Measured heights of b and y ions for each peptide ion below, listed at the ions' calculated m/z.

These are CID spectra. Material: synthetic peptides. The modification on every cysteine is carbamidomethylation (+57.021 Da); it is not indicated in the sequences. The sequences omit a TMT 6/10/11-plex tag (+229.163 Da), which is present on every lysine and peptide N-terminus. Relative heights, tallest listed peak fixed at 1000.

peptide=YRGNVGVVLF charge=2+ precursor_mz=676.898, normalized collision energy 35
279.170   60 <y2> / 410.237   10 <b5++> / 438.748   60 <b6++> / 480.785   10 <y9++> / 488.282   430 <b7++> / 537.817   920 <b8++>
549.335   20 <b2> / 594.359   1000 <b9++> / 606.356   10 <b3> / 633.397   10 <y6> / 720.399   20 <b4> / 819.467   30 <b5>
876.489   40 <b6> / 960.562   10 <y9> / 975.557   200 <b7> / 1074.626   270 <b8> / 1187.710   20 <b9>

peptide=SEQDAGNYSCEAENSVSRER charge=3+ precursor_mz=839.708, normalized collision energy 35
304.162   24 <y2> / 317.202   36 <b1> / 367.201   24 <y6++> / 424.223   205 <y7++> / 446.245   120 <b2> / 488.744   24 <y8++>
524.263   193 <y9++> / 574.303   96 <b3> / 588.784   24 <y10++> / 646.363   12 <y5> / 668.799   24 <y11++> / 689.330   1000 <b4>
712.315   60 <y12++> / 733.395   24 <y6> / 760.367   133 <b5> / 793.847   72 <y13++> / 817.389   193 <b6> / 847.438   36 <y7>
850.868   12 <y14++> / 879.379   60 <y15++> / 914.898   988 <y16++> / 931.432   229 <b7> / 972.411   84 <y17++> / 976.481   12 <y8>
1036.440   181 <y18++> / 1047.518   24 <y9> / 1094.495   133 <b8> / 1100.962   84 <y19++> / 1107.482   60 <b18++> / 1172.003   639 <b19++>
1181.527   699 <b9> / 1341.558   24 <b10> / 1470.600   84 <b11> / 1541.638   24 <b12> / 1670.680   72 <b13>

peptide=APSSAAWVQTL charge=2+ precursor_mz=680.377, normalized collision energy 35
233.150   118 <y2> / 301.207   176 <b1> / 361.208   353 <y3> / 460.277   353 <y4> / 485.292   118 <b3> / 572.324   118 <b4>
643.361   353 <b5> / 646.356   412 <y5> / 714.398   412 <b6> / 717.393   294 <y6> / 788.430   59 <y7> / 900.478   823 <b7>
999.546   1000 <b8> / 1059.547   235 <y10> / 1127.605   294 <b9>

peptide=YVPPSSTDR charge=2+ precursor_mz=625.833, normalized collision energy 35
393.234   600 <b1> / 478.226   20 <y4> / 492.302   800 <b2> / 565.258   40 <y5> / 589.355   30 <b3> / 662.310   60 <y6>
759.363   1000 <y7> / 773.440   60 <b5> / 858.432   290 <y8> / 860.472   40 <b6> / 961.519   30 <b7> / 1076.546   290 <b8>

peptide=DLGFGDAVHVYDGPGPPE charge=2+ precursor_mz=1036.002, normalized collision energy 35
342.166   340 <y3> / 345.197   80 <b1> / 399.187   60 <y4> / 458.281   50 <b2> / 496.240   250 <y5> / 515.303   80 <b3>
553.262   490 <y6> / 571.296   240 <b9++> / 620.830   150 <b10++> / 662.371   90 <b4> / 668.289   70 <y7> / 702.361   80 <b11++>
719.393   40 <b5> / 759.875   170 <b12++> / 788.386   130 <b13++> / 831.352   260 <y8> / 834.419   670 <b6> / 836.912   80 <b14++>
865.423   230 <b15++> / 905.457   370 <b7> / 913.949   380 <b16++> / 930.420   100 <y9> / 962.476   80 <b17++> / 1004.525   710 <b8>
1067.479   280 <y10> / 1141.584   570 <b9> / 1166.548   50 <y11> / 1237.585   220 <y12> / 1240.652   590 <b10> / 1352.612   20 <y13>
1403.716   260 <b11> / 1409.633   50 <y14> / 1518.743   1000 <b12> / 1556.702   20 <y15> / 1575.764   280 <b13> / 1613.723   40 <y16>
1726.807   70 <y17> / 1729.838   210 <b15>

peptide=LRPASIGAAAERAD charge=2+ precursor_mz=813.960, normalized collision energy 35
343.254   120 <b1> / 361.183   140 <y3> / 462.795   30 <b7++> / 480.741   10 <y10++> / 490.226   50 <y4> / 498.314   90 <b8++>
499.355   210 <b2> / 533.832   180 <b9++> / 561.263   40 <y5> / 569.351   170 <b10++> / 632.300   50 <y6> / 633.872   270 <b11++>
642.836   90 <y13++> / 667.445   40 <b4> / 703.337   780 <y7> / 711.923   880 <b12++> / 747.441   1000 <b13++> / 754.477   40 <b5>
760.358   110 <y8> / 867.561   50 <b6> / 873.442   50 <y9> / 924.583   80 <b7> / 960.474   50 <y10> / 995.620   110 <b8>
1031.512   20 <y11> / 1066.657   130 <b9> / 1128.564   780 <y12> / 1137.694   130 <b10> / 1266.737   360 <b11> / 1284.666   70 <y13>

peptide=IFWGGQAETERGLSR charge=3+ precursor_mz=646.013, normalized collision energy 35
262.151   30 <y2> / 294.682   220 <y5++> / 343.254   210 <b1> / 359.204   20 <y6++> / 375.235   20 <y3> / 409.728   330 <y7++>
432.257   190 <y4> / 474.249   20 <y8++> / 490.323   230 <b2> / 509.767   40 <y9++> / 573.797   20 <y10++> / 588.358   40 <y5>
602.307   60 <y11++> / 630.818   360 <y12++> / 676.402   190 <b3> / 717.400   10 <y6> / 723.858   250 <y13++> / 733.423   190 <b4>
752.891   150 <b11++> / 781.402   40 <b12++> / 790.445   140 <b5> / 797.392   1000 <y14++> / 818.448   40 <y7> / 837.944   60 <b13++>
881.460   470 <b14++> / 918.503   140 <b6> / 989.541   60 <b7> / 1118.583   120 <b8> / 1219.631   10 <b9> / 1348.673   60 <b10>

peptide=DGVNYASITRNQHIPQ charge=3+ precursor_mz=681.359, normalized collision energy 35
244.129   100 <y2> / 553.807   20 <y9++> / 615.330   10 <b4> / 632.841   20 <y11++> / 774.902   40 <b12++> / 843.431   280 <b13++>
892.475   20 <y7> / 899.974   1000 <b14++>